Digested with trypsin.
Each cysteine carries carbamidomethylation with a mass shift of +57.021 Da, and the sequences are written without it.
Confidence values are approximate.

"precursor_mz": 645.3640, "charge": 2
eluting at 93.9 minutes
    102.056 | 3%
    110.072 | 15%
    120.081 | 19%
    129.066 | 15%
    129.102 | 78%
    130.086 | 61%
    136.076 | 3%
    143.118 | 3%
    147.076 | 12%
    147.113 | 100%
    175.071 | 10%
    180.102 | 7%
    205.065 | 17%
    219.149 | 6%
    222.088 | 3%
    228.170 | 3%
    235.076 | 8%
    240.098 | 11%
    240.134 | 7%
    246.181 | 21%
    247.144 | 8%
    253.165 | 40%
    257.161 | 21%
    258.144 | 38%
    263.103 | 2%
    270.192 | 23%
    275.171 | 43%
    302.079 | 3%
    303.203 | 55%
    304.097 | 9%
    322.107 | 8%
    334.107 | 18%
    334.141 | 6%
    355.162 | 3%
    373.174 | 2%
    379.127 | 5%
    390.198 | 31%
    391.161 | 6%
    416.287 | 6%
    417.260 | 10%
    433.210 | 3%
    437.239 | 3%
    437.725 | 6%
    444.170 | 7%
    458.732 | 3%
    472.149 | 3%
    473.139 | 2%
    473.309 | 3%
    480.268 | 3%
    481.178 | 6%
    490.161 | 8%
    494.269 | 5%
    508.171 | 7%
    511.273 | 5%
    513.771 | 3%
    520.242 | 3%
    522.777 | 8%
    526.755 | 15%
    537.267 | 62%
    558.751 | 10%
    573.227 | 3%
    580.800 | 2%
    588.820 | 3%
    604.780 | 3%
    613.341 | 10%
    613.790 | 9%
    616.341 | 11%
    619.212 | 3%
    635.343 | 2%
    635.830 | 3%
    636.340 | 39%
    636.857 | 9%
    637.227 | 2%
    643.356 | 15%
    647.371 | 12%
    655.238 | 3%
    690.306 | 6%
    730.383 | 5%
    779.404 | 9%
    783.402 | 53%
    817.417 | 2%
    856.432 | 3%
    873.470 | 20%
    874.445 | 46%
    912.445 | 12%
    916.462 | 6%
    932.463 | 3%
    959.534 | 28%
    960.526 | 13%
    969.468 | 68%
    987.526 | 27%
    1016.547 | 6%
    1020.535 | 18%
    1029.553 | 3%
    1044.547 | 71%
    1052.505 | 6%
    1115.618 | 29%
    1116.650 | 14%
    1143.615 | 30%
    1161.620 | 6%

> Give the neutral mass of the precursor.
That works out to 1288.713 Da: (m/z − 1.00728) × 2.

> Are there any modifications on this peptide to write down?
Negative.

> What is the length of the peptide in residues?
The peptide has 12 residues.

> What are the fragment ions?
immonium E 102.056, immonium F 120.081, y1-H2O 129.102, y1-NH3 130.086, int. SS-CO 147.076, y1 147.113, int. SS 175.071, y2-H2O 228.170, int. SGI-H2O 240.134, y2 246.181, b2-NH3 253.165, int. SGI 258.144, b2 270.192, y3 303.203, y4 416.287, b3 417.260, y9++ 437.239, b8++ 437.725, y5 473.309, b9++ 494.269, b10-H2O++ 513.771, b10++ 522.777, y11++ 588.820, b5 643.356, y7 647.371, b6 730.383, b7 817.417, b8-H2O 856.432, y9 873.470, b8 874.445, a9 959.534, b9 987.526, a10 1016.547, y10 1020.535, b10 1044.547, a11 1115.618, b11 1143.615

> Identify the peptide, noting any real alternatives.
IRFPESSGIGVK, 99%

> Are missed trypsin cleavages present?
1; cleavage was missed after R2.

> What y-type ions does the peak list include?
y1, y2, y3, y4, y5, y7, y9, y10 and y11.

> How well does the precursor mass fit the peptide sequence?
Error -0.4 ppm vs. calculated m/z 645.3642.

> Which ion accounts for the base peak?
m/z 147.113 is assigned as y1, that is, the last residue (K), charge 1+.